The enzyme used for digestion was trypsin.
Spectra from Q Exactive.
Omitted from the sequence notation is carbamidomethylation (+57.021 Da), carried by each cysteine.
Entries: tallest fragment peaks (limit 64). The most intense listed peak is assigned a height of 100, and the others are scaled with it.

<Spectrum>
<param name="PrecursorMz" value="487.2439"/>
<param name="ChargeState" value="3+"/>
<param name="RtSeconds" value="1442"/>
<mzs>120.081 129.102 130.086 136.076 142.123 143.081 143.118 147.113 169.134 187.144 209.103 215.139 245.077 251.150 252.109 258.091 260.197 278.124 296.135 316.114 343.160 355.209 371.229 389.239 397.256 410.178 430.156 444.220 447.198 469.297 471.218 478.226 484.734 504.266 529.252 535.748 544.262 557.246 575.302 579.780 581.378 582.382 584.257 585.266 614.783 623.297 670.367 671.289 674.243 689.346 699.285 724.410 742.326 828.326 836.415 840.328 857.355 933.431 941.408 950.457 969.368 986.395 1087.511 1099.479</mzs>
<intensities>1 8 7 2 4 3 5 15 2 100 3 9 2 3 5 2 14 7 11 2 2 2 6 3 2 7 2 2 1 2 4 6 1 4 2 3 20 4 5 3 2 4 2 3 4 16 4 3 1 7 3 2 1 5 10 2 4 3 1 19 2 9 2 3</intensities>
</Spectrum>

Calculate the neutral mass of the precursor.
Subtract 1.00728 from the m/z and multiply the result by 3: 1458.710 Da.

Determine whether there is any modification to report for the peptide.
No, nothing to report.

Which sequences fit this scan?
1. TISAHNFNADEIK (near certain, 99%)

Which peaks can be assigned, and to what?
120.08	immonium F
129.10	y1-18
130.09	y1-17
147.11	y1
187.14	a2
209.10	internal-AH
215.14	b2
245.08	internal-DE
252.11	internal-HN
260.20	y2
278.12	internal-SAH-18
296.14	internal-SAH
316.11	internal-ADE
371.23	y3-18
389.24	y3
410.18	internal-SAHN
430.16	internal-NADE
447.20	internal-NFNA
504.27	y4
535.75	y9-17(2+)
544.26	y9(2+)
575.30	y5
579.78	y10(2+)
614.78	y11-17(2+)
623.30	y11(2+)
689.35	y6
836.42	y7
933.43	y8-17
950.46	y8
1087.51	y9

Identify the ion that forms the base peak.
Peak at m/z 187.144, assigned a2: the first 2 residues (TI), charge 1+, minus CO.

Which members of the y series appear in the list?
y1, y2, y3, y4, y5, y6, y7, y8, y9, y10 and y11.